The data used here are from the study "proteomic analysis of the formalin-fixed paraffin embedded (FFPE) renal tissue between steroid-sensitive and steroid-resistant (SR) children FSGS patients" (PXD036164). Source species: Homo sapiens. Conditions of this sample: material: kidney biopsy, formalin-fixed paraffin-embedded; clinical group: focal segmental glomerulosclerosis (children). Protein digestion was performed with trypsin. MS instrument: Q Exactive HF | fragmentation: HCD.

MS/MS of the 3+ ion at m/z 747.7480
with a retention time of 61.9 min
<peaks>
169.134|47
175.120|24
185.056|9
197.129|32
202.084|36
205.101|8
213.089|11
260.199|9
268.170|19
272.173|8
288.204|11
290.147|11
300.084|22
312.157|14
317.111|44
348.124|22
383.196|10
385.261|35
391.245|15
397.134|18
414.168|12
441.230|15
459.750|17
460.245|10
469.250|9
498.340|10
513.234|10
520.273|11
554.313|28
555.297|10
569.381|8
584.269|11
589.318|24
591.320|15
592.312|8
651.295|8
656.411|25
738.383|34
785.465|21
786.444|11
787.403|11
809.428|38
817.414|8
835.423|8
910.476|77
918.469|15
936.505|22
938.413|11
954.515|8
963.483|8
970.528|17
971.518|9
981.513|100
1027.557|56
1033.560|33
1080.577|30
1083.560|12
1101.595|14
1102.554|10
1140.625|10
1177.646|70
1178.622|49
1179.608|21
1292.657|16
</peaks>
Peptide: VFH[Carbamidomethyl]LPTTTFIGGQESALPLR
Match probability: 0.55
Could also be: [Carbamidomethyl]-VFHLPTTTFIGGQESALPLR - 0.15
The peaks do not settle the modification site.
Neutral mass: 2240.222 Da
Fragment ions under the best match: [(175.120, "y1+"), (288.204, "y2+"), (385.261, "y3+"), (441.230, "b3+"), (498.340, "y4+"), (554.313, "b4+"), (569.381, "y5+"), (656.411, "y6+"), (785.465, "y7+"), (787.403, "y15-NH3++"), (936.505, "b8-H2O+"), (954.515, "b8+"), (970.528, "y9+"), (1027.557, "y10+"), (1083.560, "b9-H2O+"), (1101.595, "b9+"), (1140.625, "y11+")]